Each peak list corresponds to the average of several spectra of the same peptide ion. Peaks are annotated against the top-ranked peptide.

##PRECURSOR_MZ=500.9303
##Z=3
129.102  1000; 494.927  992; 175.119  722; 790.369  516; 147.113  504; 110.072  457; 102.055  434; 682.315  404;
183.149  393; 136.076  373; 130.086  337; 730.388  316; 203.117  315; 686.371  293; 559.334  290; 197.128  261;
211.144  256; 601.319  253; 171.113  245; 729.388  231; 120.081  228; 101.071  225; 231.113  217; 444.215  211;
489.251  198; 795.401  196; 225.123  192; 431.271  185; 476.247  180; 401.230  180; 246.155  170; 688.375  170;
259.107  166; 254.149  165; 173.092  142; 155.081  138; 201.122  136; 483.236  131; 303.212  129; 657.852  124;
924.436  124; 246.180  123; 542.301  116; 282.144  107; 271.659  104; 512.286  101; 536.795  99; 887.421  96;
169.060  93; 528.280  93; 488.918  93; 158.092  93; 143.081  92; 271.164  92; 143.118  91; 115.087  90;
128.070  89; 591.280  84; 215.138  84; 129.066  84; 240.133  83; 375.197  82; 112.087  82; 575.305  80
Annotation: y1 +R (175.119), y2 +K (303.212), y3 +Q (431.271), y4 +Q (559.334), y5 +E (688.375), y6++ +L (401.230), y8++ +RD (536.795), y9++ +E (601.319), y10++ +I (657.852), y11++ +G (686.371), y1-NH3 (158.092), y4-NH3 (542.301), y4-NH3++ (271.659), y8-NH3++ (528.280), b2-H2O (169.060), b3-H2O (282.144), b6-H2O (682.315), b7-H2O (795.401), b8-H2O (924.436), b10-NH3++ (591.280), a1 (102.055), prec-H2O+++ (494.927), Imm-Q (101.071), Imm-R-NH3 (112.087)
Proposed sequence: EGIERDLEQQKR - 99%
Modifications: none | Calculated monoisotopic mass: 1499.7692 Da | Matched intensity: 39% | Bonds covered: 10 of 11 | Residues the ladder does not order: R5-D6

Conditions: The sample was obtained from Escherichia coli. Fragmentation was carried out by HCD.